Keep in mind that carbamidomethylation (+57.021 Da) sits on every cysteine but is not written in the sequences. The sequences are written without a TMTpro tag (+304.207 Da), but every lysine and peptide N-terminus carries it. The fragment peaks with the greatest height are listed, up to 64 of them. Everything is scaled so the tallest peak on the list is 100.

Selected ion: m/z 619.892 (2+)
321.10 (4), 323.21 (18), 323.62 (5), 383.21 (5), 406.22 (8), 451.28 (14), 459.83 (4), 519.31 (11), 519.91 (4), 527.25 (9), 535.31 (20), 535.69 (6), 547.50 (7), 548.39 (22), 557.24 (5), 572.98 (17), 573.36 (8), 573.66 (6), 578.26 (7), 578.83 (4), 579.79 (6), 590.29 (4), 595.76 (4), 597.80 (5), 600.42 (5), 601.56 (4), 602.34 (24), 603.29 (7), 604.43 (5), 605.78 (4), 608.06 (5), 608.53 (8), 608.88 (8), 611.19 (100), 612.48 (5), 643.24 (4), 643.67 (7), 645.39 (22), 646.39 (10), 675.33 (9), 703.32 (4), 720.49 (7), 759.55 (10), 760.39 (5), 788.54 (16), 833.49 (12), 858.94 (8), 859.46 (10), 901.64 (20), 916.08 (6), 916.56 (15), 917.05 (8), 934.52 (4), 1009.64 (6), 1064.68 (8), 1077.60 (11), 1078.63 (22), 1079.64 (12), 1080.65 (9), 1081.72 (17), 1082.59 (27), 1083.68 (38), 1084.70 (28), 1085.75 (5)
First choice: TIVGLLYR
Probability correct: 99%
Theoretical neutral mass: 1237.7719 Da | Backbone bonds with an ion: 6 of 7 | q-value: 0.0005 | Protein's organism: Homo sapiens
Interpreted peaks: y2-NH3 (321.10); b1 (406.22); y3 (451.28); b2 (519.31); b3-H2O (600.42); precursor-H2O++ (611.19); b4 (675.33); y6-NH3 (703.32); y6 (720.49); b5 (788.54); y7 (833.49); b6 (901.64); b7 (1064.68)

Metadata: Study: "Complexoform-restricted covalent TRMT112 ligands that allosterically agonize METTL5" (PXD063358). This sample is of Homo sapiens origin. Ramos cells treated with competitors (50 µM, 3 h) then alkyne probes (10 µM, 1 h); lysate click-conjugated to biotin-azide, streptavidin-enriched, on-bead trypsin digest, TMT labelled, fractionated; C18 nanoLC, Orbitrap MS3-based TMT quantification. Experimental condition: strain: Ramos; material: cells; extract: streptavidin enrichment of probe-labelled proteins (protein-directed ABPP); method: TMT multiplex, MS3, Orbitrap; multiplexed conditions: DMSO or competitors FWG-1A, FWG-1B, FWG-2A, FWG-2B (50 µM, 3 h) followed by alkyne probes FWG-3A, FWG-3B, FWG-4A, FWG-4B (10 µM, 1 h); fraction: 01. Protease: trypsin. Ion dissociation was performed by CID. The fragment scans are low resolution (about ±0.5 m/z).